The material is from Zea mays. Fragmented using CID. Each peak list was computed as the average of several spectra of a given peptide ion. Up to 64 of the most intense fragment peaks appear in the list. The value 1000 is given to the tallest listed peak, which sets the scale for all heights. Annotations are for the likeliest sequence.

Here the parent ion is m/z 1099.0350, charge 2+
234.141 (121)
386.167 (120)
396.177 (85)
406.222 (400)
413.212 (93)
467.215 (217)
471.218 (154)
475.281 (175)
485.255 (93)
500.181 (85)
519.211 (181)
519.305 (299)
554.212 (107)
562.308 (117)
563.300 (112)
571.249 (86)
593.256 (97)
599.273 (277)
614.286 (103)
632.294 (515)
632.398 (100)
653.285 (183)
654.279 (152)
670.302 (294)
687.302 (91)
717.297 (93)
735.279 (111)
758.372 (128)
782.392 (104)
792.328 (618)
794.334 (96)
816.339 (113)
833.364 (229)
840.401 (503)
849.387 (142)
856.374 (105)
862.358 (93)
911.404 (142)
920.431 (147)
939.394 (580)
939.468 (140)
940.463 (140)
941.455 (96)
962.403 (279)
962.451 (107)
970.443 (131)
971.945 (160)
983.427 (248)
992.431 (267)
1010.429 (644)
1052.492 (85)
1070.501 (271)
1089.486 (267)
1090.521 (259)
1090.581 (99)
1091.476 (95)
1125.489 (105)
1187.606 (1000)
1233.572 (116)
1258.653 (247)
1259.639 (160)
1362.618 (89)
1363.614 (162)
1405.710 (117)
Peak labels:
mz,ion
234.141,y2 +SK
406.222,y4 +TA
519.305,y5 +I
632.398,y6 +I
1090.581,y10
1187.606,y11 +P
1258.653,y12 +A
1405.710,y13 +F
970.443,y17^2
519.211,b5
632.294,b6 +L
792.328,b7 +C[Carbamidomethyl]
939.394,b8 +F
1010.429,b9 +A
911.404,y16-17^2
614.286,b6-18
992.431,b9-18
1089.486,b10-18
1090.521,precursor-17^2
1259.639,y12 iso1
Assignment: SAVTC[Carbamidomethyl]LC[Carbamidomethyl]FAPNSEQIITASK 99%
Elemental formula: C93H153N25O32S2
Calculated mass: 2196.0555 Da
Cleavages seen: 11 of 19